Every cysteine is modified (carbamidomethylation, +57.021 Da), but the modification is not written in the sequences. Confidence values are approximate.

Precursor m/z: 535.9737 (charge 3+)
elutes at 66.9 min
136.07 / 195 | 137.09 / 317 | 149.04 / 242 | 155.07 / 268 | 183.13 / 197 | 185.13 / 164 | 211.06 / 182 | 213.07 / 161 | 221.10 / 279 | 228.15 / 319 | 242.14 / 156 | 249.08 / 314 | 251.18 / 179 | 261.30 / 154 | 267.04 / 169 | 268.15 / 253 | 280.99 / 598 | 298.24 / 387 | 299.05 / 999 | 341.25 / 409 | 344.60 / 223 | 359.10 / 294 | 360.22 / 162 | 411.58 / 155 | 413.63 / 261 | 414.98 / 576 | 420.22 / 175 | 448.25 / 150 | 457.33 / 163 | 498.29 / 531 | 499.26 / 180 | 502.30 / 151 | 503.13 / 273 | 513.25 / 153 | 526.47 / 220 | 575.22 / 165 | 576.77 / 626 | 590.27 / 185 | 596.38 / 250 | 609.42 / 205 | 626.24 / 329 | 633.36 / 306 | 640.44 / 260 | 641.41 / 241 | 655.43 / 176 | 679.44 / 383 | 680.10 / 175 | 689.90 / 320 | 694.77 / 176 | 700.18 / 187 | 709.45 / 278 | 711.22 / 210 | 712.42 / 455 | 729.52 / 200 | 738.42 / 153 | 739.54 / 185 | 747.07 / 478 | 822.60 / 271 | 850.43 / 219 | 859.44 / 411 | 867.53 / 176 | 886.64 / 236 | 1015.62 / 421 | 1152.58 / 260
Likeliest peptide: LNLLHEFLQTEIK(+8.01)
Chance of being right: 0.99
Formula: C68[13C]6H120N16[15N]2O21 | Theoretical neutral mass: 1604.9017 Da | Error: -1.5 ppm | Explained intensity: 34% | Bond coverage: 11 of 12 | Order taken from the database: T10-E11
Explained peaks: 155.07 -> y1; 268.15 -> y2; 498.29 -> y4; 626.24 -> y5; 739.54 -> y6; 886.64 -> y7; 1015.62 -> y8; 1152.58 -> y9; 576.77 -> y9++; 633.36 -> y10++; 689.90 -> y11++; 747.07 -> y12++; 228.15 -> b2; 341.25 -> b3; 867.53 -> b7; 137.09 -> y1-H2O; 251.18 -> y2-NH3; 596.38 -> b10-H2O++; 499.26 -> y4 isotope

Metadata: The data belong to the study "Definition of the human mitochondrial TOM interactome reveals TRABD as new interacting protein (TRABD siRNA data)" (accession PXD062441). The sample originates from Homo sapiens. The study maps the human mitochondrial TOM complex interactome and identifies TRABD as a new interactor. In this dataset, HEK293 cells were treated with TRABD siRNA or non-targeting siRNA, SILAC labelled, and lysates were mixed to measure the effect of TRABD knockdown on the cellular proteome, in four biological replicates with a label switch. Conditions of this sample: strain: HEK293 Flp-In T-REx; material: whole cell lysate; medium: SILAC DMEM high glucose with 10% dialyzed FBS; time: 72 h after siRNA transfection; silac mix: TRABD siRNA versus non-targeting siRNA. The protein sample was treated with trypsin for digestion. Instrument used: Orbitrap Ascend. Fragmentation used: HCD. Fragment tolerance: 0.5 m/z.